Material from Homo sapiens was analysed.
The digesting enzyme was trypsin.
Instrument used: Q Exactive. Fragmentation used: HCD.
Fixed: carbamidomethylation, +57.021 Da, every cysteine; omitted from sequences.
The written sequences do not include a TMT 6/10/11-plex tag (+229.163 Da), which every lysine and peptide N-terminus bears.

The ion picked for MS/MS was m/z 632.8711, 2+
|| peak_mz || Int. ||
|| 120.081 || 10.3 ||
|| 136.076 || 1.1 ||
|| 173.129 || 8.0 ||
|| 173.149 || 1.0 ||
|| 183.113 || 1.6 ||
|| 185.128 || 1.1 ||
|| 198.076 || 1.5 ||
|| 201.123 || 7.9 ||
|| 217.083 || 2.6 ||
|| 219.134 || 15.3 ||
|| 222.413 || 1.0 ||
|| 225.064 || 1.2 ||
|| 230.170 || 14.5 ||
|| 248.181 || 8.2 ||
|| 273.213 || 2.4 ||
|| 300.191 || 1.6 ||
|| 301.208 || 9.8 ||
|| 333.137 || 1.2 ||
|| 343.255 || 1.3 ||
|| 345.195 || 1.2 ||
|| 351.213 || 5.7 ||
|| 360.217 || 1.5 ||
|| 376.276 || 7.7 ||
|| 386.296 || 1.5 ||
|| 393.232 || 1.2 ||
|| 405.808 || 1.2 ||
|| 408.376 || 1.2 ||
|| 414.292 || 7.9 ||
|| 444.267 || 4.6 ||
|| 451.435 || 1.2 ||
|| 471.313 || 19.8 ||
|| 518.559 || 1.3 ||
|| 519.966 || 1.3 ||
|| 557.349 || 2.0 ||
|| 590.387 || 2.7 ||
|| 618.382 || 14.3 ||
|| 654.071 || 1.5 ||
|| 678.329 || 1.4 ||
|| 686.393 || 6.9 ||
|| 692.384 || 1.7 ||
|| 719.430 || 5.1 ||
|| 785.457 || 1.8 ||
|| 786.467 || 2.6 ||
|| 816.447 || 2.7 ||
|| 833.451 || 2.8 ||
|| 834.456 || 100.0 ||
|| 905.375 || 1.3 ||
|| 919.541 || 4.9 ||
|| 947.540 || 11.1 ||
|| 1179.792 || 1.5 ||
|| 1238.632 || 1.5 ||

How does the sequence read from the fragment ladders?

A precursor at m/z 632.8711 with charge 2+ means a neutral mass of 1263.728 Da.

b ions: N-terminus first, starting mass one proton (1.007):
b1 301.208: +300.201 = A with the terminal +229.16
b2 414.292: +113.084 = L/I
b3 471.313: +57.021 = G
b4 618.382: +147.069 = F
b5 719.430: +101.048 = T
b6 834.456: +115.026 = D
b7 947.540: +113.084 = L/I
Taking water and the last b ion from MH+ leaves 299.18 = a gap that this step does not resolve

So far the sequence reads ALGFTDL(299.18 Da), with masses in place of the unread parts. I and L are not distinguished.

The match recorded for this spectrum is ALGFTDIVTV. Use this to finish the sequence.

299.18 = VTV (calculated 299.185)
Whole peptide: calculated 1263.728 Da, measured 1263.728.

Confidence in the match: near certain, 99%
Peak labels:
120.08	immonium F
201.12	y2-H2O
217.08	TD internal
219.13	y2
230.17	cleaved tag
273.21	a1
300.19	y3-H2O
301.21	b1
386.30	a2
414.29	b2
471.31	b3
590.39	a4
618.38	b4
719.43	b5
816.45	b6-H2O
834.46	b6
919.54	a7
947.54	b7